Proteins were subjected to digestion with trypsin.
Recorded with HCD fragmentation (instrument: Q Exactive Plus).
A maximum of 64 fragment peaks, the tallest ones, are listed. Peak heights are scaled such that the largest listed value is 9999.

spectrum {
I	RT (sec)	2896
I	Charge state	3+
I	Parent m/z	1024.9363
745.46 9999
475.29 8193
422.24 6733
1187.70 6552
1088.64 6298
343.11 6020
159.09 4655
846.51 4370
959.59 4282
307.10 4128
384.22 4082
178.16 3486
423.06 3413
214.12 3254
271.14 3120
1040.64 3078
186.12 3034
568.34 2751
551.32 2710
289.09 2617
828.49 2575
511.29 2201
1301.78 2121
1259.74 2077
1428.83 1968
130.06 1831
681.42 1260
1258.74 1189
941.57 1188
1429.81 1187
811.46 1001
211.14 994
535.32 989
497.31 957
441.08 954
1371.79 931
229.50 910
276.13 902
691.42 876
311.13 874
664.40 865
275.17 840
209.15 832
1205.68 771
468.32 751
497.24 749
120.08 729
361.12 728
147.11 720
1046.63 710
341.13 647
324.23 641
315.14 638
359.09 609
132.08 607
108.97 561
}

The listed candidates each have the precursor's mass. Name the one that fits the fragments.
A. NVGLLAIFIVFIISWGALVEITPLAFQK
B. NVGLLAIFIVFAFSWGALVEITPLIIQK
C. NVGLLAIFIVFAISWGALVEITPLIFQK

C (NVGLLAIFIVFAISWGALVEITPLIFQK).

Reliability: 99%
Peak assignments:
mz,ion
120.08,imm. F
147.11,y1
159.09,imm. W
186.12,a2
211.14,internal-PL
214.12,b2
271.14,b3
275.17,y2
276.13,internal-FQ
315.14,internal-WGA
324.23,internal-PLI
384.22,b4
422.24,y3
497.31,b5
535.32,y4
551.32,b6-NH3
568.34,b6
664.40,b7-NH3
681.42,b7
745.46,y6
811.46,b8-NH3
828.49,b8
846.51,y7
941.57,b9
959.59,y8
1040.64,b10
1088.64,y9
1187.70,b11
1258.74,b12
1428.83,y13